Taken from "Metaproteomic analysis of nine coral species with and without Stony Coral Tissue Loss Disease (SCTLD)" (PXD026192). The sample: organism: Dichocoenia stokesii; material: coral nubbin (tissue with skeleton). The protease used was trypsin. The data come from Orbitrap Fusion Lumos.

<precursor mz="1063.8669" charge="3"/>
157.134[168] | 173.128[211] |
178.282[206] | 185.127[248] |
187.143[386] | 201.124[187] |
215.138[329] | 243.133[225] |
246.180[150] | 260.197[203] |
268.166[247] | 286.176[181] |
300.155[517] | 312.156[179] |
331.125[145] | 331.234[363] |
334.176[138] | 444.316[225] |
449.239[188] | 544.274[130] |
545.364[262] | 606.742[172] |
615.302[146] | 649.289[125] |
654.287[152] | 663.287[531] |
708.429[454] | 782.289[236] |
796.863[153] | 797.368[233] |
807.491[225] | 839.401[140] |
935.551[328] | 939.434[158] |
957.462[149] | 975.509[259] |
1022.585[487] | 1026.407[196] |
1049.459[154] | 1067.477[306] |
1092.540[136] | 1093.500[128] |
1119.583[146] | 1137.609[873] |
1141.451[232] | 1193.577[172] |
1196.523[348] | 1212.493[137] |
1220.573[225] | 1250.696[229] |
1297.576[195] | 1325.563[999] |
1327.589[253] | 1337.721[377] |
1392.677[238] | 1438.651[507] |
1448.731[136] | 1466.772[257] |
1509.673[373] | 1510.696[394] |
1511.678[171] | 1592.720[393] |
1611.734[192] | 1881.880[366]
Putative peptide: LADLMEEHQEELATIESLDSGAVYTLALK
ID confidence: 99%
Other candidates: -
PTMs: none; Molecular formula: C139H225N33O50S; Monoisotopic mass: 3188.5799 Da; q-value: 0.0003; Neutral mass: 3188.579 Da; Order taken from the database: L1-A2, L4-M5, E6-H8, T14-I15, G21-A22, L28-K29
Labelled peaks: 157.134 = a2 | 173.128 = int(SL-CO) | 185.127 = b2 | 187.143 = int(TI-CO) | 201.124 = int(SL) | 215.138 = int(TI) | 243.133 = int(EL) | 260.197 = y2 | 268.166 = int(LAT-H2O) | 286.176 = int(LAT) | 300.155 = b3 | 331.125 = int(DSGA) | 331.234 = y3 | 334.176 = int(AVY) | 444.316 = y4 | 449.239 = int(YTLA) | 544.274 = b5 | 545.364 = y5 | 654.287 = b11-H2O++ | 663.287 = b11++ | 708.429 = y6 | 796.863 = b14-H2O++ | 797.368 = b14-NH3++ | 807.491 = y7 | 935.551 = y9 | 939.434 = b8 | 1022.585 = y10 | 1049.459 = b9-H2O | 1067.477 = b9 | 1137.609 = y11 | 1196.523 = b10 | 1250.696 = y12 | 1297.576 = a11 | 1325.563 = b11 | 1337.721 = y13 | 1438.651 = b12 | 1466.772 = y14 | 1509.673 = b13 | 1592.720 = b14-H2O